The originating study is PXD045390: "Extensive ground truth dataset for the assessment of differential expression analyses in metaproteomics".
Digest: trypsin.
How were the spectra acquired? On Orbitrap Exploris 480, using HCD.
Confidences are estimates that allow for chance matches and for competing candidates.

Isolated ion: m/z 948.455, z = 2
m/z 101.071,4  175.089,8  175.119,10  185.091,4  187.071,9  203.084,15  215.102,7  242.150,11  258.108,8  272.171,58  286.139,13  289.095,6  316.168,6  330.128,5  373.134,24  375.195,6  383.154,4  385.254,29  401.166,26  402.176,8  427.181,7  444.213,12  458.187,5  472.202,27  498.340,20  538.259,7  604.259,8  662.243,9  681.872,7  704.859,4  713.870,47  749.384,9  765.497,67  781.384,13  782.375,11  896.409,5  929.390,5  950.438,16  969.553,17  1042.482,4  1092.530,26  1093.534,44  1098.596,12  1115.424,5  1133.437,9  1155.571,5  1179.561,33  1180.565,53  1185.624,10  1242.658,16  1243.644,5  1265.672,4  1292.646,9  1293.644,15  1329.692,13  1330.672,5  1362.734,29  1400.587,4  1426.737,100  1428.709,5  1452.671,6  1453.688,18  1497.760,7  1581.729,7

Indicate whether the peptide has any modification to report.
Yes, the peptide has carbamidomethylation on C5.

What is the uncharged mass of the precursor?
Neutral mass = 2 × (m/z − 1.00728) = 1894.895 Da.

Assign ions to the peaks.
101.071	Imm-Q
175.089	a(2)
175.119	y(1)
203.084	b(2)
316.168	b(3)
375.195	y(3)
538.259	y(4)
604.259	b(5)
781.384	y(7)
896.409	y(8)
1092.530	y(10)
1179.561	y(11)
1292.646	y(12)
1452.671	y(13)

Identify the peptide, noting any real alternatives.
  AMIQC(cam)ISPVDGSVYAER	99%